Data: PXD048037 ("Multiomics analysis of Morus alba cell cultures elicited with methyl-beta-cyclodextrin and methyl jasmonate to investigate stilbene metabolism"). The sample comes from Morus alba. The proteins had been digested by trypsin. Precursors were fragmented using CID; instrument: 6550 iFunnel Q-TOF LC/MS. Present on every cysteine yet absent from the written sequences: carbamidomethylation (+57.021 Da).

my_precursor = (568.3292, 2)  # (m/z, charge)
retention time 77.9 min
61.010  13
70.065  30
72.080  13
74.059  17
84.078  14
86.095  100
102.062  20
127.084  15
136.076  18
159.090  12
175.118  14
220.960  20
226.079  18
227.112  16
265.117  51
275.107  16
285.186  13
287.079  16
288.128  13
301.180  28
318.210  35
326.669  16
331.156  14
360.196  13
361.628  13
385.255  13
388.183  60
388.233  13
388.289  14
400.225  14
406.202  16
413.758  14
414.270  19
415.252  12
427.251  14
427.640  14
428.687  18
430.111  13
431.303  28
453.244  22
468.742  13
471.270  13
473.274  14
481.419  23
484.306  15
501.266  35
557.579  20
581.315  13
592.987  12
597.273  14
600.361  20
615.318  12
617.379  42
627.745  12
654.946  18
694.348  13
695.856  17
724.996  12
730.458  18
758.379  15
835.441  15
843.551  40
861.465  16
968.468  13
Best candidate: EYLLWLKK[+43.0058]
P(correct): 0.80
Also possible: EYLLWLK[+43.0058]K, 0.10
Source protein: Mitochondrial glycoprotein (L484_009891, W9S1Z5)
Neutral mass: 1134.644 Da
Matched peaks (first sequence): 318.210 y(2), 431.303 y(3), 617.379 y(4), 730.458 y(5), 843.551 y(6), 406.202 b(3), 414.270 y(3)-NH3, 600.361 y(4)-NH3, 413.758 y(6)-NH3++, 275.107 b(2)-H2O, 388.183 b(3)-H2O, 501.266 b(4)-H2O, 265.117 a(2), 86.095 immonium L/I, 136.076 immonium Y, 159.090 immonium W